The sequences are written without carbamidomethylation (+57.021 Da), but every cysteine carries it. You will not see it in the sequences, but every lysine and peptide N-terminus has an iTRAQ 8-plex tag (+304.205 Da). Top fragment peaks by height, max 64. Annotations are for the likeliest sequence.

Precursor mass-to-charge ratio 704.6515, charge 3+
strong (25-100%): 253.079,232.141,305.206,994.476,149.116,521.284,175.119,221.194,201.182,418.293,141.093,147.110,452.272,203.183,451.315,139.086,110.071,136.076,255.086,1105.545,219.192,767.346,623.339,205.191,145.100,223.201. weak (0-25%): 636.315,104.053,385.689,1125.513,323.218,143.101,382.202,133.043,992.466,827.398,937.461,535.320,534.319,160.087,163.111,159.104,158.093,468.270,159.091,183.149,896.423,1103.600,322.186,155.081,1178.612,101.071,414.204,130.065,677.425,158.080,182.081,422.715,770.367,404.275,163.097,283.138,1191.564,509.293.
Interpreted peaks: immonium Q 101.07 | immonium M 104.05 | immonium C(cam) 133.04 | y1-17 158.09 | y1 175.12 | y2 322.19 | b1 452.27 | b2 509.29 | y4 521.28 | b3 623.34 | y5 636.32 | y6 767.35 | b4 770.37 | b5 827.40 | y8 937.46 | y9 994.48 | y10 1125.51
Candidate: FGNM(+15.99)GCMGGLMDQAFR (confident)
Modifications: oxidation on M4; Precursor error: -1.7 ppm; Intensity explained: 26%; Cleavages seen: 13 of 15; Measured neutral mass: 2110.933 Da; Order taken from the database: G9-L10, Q13-A14

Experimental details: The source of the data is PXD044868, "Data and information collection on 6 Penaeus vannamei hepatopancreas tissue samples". Source organism: Penaeus vannamei. Sample conditions: material: hepatopancreas; treatment: white spot syndrome virus infection; time: 12 h post infection. The digestion used trypsin. MS used: Q Exactive HF.